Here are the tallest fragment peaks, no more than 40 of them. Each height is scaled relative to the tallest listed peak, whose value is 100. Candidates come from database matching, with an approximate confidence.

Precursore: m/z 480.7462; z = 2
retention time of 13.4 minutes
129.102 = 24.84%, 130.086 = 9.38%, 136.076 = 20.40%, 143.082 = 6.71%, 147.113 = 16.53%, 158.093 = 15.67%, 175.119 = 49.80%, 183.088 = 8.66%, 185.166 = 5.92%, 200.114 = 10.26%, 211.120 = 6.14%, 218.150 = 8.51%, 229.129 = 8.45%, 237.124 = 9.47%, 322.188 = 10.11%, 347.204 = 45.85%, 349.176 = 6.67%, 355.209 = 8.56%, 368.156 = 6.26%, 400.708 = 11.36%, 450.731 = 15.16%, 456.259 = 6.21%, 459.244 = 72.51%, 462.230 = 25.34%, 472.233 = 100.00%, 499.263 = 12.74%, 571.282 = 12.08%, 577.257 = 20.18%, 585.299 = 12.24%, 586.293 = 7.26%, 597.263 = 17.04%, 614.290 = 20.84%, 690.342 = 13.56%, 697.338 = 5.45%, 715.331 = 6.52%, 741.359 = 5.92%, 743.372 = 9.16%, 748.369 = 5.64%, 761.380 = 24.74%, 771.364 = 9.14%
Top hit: (carb)-RALDDTAR (99%)
PTMs: carbamylation on the N-terminus | Molecular formula: C37H65N15O15 | Calculated monoisotopic mass: 959.4785 Da | Intensity explained: 56% | Precursor neutral mass: 959.478 Da | Residues the ladder does not order: none
Ion assignments:
175.119: y1
347.204: y3
462.230: y4
577.257: y5
690.342: y6
761.380: y7
200.114: b1
499.263: b4
614.290: b5
715.331: b6
158.093: y1-NH3
229.129: y2-NH3
743.372: y7-H2O
597.263: b5-NH3
586.293: a5
472.233: precursor-NH3++

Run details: Organism of origin: Homo sapiens. Sample conditions: clinical group: histologically normal; time: adult; material: monocytes; extract: basic reversed-phase peptide fractionation; method: basic reversed-phase fractionation, LTQ Orbitrap Elite; fraction: 05. Protein cleavage by trypsin. The technique used to fragment the peptides was HCD.